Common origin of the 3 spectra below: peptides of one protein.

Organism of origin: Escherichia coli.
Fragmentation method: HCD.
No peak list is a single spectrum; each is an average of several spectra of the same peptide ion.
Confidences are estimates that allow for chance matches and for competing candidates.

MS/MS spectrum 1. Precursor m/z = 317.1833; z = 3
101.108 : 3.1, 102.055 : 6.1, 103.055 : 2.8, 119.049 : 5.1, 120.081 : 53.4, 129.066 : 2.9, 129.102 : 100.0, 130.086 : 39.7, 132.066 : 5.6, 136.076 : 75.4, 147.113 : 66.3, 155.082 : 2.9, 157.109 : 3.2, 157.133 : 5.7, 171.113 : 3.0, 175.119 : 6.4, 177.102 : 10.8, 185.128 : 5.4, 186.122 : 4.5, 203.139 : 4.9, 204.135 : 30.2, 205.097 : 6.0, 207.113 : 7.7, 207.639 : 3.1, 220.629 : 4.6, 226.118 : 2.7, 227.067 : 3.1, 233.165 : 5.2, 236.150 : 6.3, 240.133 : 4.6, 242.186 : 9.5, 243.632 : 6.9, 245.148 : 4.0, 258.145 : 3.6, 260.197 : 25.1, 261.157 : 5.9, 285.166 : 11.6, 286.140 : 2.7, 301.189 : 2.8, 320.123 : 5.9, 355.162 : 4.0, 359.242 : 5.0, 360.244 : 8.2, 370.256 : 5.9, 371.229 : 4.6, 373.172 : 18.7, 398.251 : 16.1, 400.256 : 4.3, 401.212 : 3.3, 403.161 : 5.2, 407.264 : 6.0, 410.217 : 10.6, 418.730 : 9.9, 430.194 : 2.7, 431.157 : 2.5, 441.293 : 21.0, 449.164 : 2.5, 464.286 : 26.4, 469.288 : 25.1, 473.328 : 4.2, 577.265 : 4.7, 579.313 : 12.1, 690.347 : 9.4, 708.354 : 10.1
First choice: LKEN[+0.9840]GFIK, 99%
Interpreted peaks: 129.102 y1-H2O; 147.113 y1; 120.081 imm. F; 130.086 y1-NH3; 204.135 y3++; 464.286 y4; 260.197 y2; 373.172 internal KEN[+0.9840]; 579.313 y5; 177.102 internal GF-CO; 410.217 y7-NH3++; 708.354 y6; 418.730 y7++; 242.186 b2; 690.347 b6; 243.632 b4++; 102.055 imm. E; 407.264 y3; 205.097 internal GF; 320.123 internal N[+0.9840]GF; 261.157 internal FI; 233.165 internal FI-CO; 371.229 b3; 240.133 internal KE-H2O; 355.162 internal KEN[+0.9840]-H2O; 258.145 internal KE; 101.108 imm. K; 430.194 internal KEN[+0.9840]G; 449.164 internal EN[+0.9840]GF

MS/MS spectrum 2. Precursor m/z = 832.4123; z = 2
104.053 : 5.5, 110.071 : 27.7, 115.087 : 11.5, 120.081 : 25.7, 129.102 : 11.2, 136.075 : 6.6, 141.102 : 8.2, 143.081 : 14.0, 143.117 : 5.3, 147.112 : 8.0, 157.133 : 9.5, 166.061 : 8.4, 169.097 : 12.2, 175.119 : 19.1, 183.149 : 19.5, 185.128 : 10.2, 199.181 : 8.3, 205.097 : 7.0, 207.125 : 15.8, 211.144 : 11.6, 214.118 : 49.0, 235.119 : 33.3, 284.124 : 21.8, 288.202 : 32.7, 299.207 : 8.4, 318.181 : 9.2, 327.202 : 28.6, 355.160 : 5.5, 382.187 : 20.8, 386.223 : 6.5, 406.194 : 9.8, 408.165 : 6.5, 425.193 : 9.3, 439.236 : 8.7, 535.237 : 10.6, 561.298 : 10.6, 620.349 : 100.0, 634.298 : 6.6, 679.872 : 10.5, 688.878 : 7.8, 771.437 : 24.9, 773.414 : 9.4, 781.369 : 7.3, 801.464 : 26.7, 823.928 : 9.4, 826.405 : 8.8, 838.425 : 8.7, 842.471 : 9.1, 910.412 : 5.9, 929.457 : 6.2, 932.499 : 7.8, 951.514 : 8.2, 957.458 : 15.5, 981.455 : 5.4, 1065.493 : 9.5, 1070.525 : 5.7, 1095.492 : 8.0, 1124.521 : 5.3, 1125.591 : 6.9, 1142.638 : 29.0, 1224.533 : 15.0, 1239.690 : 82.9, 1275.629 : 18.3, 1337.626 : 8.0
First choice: [+43.0058]-VALIENAEFVEGSDK, 99%
Interpreted peaks: 214.118 b2; 327.202 b3; 120.081 imm. F; 382.187 y7-H2O++; 1224.533 y11; 143.081 b1; 115.087 a1; 129.102 y1-H2O; 535.237 y5; 406.194 y4; 299.207 a3; 147.112 y1; 1095.492 y10; 1337.626 y12; 781.369 y7; 634.298 y6; 910.412 y8; 981.455 y9

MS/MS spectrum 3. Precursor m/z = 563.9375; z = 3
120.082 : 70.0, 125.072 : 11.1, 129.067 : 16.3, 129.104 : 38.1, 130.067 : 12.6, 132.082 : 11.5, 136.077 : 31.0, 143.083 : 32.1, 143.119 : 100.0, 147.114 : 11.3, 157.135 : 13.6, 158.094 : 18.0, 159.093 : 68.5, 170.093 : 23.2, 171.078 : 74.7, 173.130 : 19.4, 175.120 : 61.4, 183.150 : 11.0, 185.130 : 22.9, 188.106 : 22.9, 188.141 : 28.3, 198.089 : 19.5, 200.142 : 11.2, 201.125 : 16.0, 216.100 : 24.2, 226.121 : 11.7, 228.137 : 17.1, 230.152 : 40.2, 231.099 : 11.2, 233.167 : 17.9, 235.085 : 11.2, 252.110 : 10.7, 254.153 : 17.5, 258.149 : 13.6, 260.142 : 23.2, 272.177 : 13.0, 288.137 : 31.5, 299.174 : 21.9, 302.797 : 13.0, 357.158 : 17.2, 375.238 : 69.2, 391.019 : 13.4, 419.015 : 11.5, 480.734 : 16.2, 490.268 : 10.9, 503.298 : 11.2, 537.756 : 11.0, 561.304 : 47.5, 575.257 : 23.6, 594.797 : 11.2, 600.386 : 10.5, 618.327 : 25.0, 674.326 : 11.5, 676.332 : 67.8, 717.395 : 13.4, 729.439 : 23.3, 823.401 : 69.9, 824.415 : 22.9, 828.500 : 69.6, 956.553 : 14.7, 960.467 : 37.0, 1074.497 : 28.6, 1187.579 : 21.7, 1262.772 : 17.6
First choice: [+57.0215]-ASTWLNHFDADSLR, 99%
Interpreted peaks: 120.082 imm. F; 823.401 y7; 375.238 y3; 159.093 imm. W; 676.332 y6; 175.120 y1; 561.304 y5; 960.467 y8; 288.137 internal TW; 1074.497 y9; 216.100 b2; 260.142 internal TW-CO; 188.106 a2; 824.415 y7 iso1; 1187.579 y10; 198.089 b2-H2O; 173.130 internal SL-CO; 158.094 y1-NH3; 228.137 internal LN; 129.067 b1; 480.734 y8++; 201.125 internal SL; 200.142 internal LN-CO; 537.756 y9++; 490.268 y4; 252.110 internal NH

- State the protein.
  Methionine--tRNA ligase (metG, P00959).

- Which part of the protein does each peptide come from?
  LKENGFIK (114-121), ASTWLNHFDADSLR (344-357), VALIENAEFVEGSDK (583-597).

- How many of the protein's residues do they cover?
  Covered residues: 37/677 (5%).